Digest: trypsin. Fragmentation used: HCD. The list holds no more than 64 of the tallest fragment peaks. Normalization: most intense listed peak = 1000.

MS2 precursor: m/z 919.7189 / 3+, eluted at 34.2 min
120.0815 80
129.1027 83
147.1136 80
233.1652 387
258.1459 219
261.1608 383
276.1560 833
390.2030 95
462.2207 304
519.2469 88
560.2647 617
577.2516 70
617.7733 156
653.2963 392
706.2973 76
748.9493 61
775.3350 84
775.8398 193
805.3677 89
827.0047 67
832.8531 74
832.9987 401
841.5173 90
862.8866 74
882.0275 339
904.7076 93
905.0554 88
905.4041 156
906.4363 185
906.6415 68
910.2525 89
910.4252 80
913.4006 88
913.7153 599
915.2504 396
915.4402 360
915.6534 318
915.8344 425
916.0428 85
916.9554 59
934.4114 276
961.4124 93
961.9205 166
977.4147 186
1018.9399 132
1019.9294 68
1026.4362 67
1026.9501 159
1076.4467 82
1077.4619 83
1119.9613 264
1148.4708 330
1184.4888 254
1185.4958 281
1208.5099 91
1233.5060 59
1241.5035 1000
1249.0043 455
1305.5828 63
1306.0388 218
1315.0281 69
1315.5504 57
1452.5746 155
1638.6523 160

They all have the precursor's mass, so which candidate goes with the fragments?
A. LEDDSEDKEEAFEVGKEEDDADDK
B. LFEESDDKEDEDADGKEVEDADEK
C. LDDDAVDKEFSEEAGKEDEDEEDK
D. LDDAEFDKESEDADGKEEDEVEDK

Select B (LFEESDDKEDEDADGKEVEDADEK). Per candidate, the matched b and y ions number 4 for A, 29 for B, 2 for C and 3 for D.

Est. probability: 99%
What each peak is: imm F 120.0815; y1-H2O 129.1027; y1 147.1136; a2 233.1652; y2-H2O 258.1459; b2 261.1608; y2 276.1560; b3 390.2030; y4 462.2207; b4 519.2469; y10²⁺ 560.2647; y5 577.2516; y11²⁺ 617.7733; y12²⁺ 653.2963; y6 706.2973; y14²⁺ 775.3350; y7 805.3677; y15²⁺ 832.8531; y23³⁺ 882.0275; prec-H2O³⁺ 913.7153; y8 934.4114; y17²⁺ 961.4124; y17²⁺ M+1 961.9205; y18²⁺ 1018.9399; b18²⁺ 1026.4362; y19²⁺ 1076.4467; y20²⁺ 1119.9613; b20²⁺ 1148.4708; y21²⁺ 1184.4888; b10 1208.5099; b22²⁺ 1241.5035; y22²⁺ 1249.0043; y12 1305.5828; b23²⁺ 1306.0388; b12 1452.5746; b14 1638.6523